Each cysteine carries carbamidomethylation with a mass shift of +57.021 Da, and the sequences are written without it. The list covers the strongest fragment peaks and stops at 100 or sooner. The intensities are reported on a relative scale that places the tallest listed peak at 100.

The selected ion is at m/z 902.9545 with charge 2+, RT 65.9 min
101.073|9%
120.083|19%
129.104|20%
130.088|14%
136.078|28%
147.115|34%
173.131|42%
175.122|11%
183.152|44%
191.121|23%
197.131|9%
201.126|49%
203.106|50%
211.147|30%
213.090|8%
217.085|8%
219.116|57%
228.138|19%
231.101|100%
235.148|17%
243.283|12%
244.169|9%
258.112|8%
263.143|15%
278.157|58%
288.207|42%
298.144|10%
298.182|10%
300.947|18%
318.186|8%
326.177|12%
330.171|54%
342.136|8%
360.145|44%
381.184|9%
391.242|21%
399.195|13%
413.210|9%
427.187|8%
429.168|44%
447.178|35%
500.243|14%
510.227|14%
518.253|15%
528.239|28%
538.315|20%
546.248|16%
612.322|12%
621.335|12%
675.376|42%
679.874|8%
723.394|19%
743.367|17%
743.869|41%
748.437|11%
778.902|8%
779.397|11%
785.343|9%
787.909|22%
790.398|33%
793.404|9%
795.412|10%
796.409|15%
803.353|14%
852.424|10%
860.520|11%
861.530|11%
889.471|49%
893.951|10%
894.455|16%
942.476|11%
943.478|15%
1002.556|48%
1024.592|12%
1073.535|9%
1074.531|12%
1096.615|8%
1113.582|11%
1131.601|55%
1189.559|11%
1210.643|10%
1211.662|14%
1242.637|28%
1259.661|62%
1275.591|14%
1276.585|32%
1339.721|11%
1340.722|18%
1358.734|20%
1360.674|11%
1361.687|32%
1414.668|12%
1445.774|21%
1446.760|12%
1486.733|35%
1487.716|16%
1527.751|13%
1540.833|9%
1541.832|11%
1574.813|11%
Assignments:
y1 +K: 147.115
y2 +M: 278.157
y3 +I: 391.242
y4 +F: 538.315
y5 +H: 675.376
y6 +D: 790.398
y7 +V: 889.471
y8 +I: 1002.556
y9 +E: 1131.601
y10 +Q: 1259.661
y11 +V: 1358.734
y11++: 679.874
y12 +S: 1445.774
y13 +E: 1574.813
y13++: 787.909
y14++ +E: 852.424
b2 +TE: 231.101
b3 +E: 360.145
b4 +S: 447.178
b5 +V: 546.248
b7 +QE: 803.353
b12: 1414.668
b13 +I: 1527.751
y1-H2O: 129.104
y1-NH3: 130.088
y9-H2O: 1113.582
y10-NH3: 1242.637
y10-H2O++: 621.335
y11-H2O: 1340.722
y13-H2O++: 778.902
y13-NH3++: 779.397
b2-H2O: 213.090
b3-H2O: 342.136
b4-H2O: 429.168
b5-H2O: 528.239
b7-H2O: 785.343
a2: 203.106
a5: 518.253
prec-H2O++: 893.951
internal ES: 217.085
internal VQ: 228.138
internal QE: 258.112
Q immonium: 101.073
F immonium: 120.083
prec-H2O++ isotope: 894.455
Putative IDs:
#1 TEESVQEIVDHFIMK: very high
PTMs: none
Molecular formula: C79H125N19O27S
Mass error: +12.8 ppm
Intensity explained: 53%
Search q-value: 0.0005
Observed mass: 1803.894 Da
Peptide ends: one end was not made by the enzyme
Residues the ladder does not order: none

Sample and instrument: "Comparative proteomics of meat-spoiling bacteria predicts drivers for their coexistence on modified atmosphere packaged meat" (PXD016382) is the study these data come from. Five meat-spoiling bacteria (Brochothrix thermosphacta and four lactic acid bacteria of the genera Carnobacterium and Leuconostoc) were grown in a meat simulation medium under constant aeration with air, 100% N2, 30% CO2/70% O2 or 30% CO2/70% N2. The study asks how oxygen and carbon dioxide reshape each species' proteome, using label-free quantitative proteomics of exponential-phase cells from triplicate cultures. The sample: material: bacterial cells; medium: meat simulation medium; time: exponential growth phase. Protease used: trypsin. The measurements used Q Exactive HF-X as the mass spectrometer and HCD for fragmentation.